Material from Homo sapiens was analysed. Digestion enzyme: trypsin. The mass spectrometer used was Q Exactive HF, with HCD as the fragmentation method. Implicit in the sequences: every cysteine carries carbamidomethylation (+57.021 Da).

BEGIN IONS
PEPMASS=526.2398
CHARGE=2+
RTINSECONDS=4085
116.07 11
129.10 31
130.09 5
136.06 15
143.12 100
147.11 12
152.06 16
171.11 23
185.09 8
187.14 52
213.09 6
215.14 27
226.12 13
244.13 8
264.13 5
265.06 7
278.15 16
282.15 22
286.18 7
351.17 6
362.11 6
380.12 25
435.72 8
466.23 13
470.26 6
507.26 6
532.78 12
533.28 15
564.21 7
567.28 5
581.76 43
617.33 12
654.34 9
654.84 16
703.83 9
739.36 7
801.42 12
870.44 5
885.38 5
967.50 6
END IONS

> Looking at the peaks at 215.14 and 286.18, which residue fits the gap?
The separation is 71.04, consistent with alanine (A) at residue mass 71.04.

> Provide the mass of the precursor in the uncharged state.
The m/z less the proton mass (1.00728), all multiplied by 2, is 1050.465 Da.

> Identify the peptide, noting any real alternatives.
TLATTPSPS[Phospho]P [0.99]

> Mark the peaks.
{"a2": 187.14, "b2": 215.14, "y3": 380.12, "y3-H3PO4": 282.15, "y5-H3PO4": 466.23, "y1": 116.07, "y2-H3PO4": 185.09, "y8-H3PO4": 739.36, "y2-H2O": 265.06, "y5": 564.21, "b3": 286.18, "y3-H2O": 362.11, "b5-H2O": 470.26, "y6-H3PO4": 567.28}